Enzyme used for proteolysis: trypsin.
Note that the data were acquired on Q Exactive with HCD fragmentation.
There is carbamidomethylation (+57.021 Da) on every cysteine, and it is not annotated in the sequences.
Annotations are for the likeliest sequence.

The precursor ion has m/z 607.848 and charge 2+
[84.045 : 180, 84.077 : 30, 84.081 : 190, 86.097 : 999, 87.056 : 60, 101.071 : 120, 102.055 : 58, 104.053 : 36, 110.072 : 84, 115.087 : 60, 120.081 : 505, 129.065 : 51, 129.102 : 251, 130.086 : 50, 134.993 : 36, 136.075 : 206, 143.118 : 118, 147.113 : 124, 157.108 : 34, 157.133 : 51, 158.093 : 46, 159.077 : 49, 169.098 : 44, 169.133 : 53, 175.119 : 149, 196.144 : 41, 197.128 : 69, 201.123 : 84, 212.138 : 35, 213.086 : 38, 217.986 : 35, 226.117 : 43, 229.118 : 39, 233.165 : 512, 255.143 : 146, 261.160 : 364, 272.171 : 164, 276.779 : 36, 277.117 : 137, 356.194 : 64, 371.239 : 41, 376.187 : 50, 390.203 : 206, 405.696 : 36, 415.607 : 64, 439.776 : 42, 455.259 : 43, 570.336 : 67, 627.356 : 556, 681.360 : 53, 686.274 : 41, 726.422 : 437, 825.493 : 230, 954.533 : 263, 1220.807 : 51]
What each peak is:
ion	m/z
y1	175.119
y2	272.171
y3	371.239
y5	570.336
y6	627.356
y7	726.422
y8	825.493
y9	954.533
b2	261.160
b3	390.203
y1-H2O	157.108
y1-NH3	158.093
y2-NH3	255.143
a2	233.165
internal GA	129.065
internal VP-CO	169.133
internal VP	197.128
internal EV-CO	201.123
internal EV	229.118
internal FE	277.117
internal VGAQ	356.194
internal FEV	376.187
E-H2O immonium	84.045
L/I immonium	86.097
Q immonium	101.071
E immonium	102.055
F immonium	120.081
Suggested sequence: LFEVVGAQVPR
P(correct): 99%
Close rivals: nothing close
Mods: none
Molecular formula: C56H91N15O15
Calculated monoisotopic mass: 1213.6819 Da
Cleavages seen: 8 of 10
Stretches of unproven order: L1-F2, A7-Q8